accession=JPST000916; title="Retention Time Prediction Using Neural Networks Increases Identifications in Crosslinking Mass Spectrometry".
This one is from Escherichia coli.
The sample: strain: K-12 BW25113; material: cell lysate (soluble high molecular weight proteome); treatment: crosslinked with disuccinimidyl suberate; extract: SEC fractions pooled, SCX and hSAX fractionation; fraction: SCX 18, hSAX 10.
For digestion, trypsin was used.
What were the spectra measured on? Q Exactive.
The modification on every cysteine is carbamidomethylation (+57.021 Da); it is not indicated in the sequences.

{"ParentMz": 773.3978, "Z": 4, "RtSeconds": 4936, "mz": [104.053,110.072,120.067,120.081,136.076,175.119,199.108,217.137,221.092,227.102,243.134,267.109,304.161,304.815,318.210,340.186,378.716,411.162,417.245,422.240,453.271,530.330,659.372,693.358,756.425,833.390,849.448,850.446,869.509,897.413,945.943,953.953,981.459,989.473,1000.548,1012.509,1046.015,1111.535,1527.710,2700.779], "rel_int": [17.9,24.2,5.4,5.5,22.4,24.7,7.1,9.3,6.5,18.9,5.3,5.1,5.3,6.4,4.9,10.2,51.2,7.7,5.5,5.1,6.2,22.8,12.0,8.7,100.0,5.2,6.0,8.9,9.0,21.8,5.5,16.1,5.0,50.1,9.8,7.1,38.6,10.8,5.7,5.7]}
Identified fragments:
mz,ion
175.119,y1
304.161,y2
417.245,y3
530.330,y4
659.372,y5
756.425,y6
378.716,y6^2+
869.509,y7
1000.548,y8
411.162,b4
1527.710,b14
897.413,b16^2+
953.953,b17^2+
989.473,b18^2+
1046.015,b19^2+
1111.535,b20^2+
199.108,int. PE-28
227.102,int. PE
243.134,int. EI
267.109,int. HE
340.186,int. LPE
453.271,int. LPEL
104.053,imm M
110.072,imm H
136.076,imm Y
Plausible peptides:
1. DASHYQQGQGTQLLHEIALMLPELLER (99%)
Mods: none
Chemical formula: C135H216N38O43S
Monoisotopic mass: 3089.5604 Da
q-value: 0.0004
From protein: Uncharacterized protein YigA (yigA, P23305)
Observed mass: 3089.562 Da
Order not shown by the fragments: D1-H4, Y5-L14, H15-E16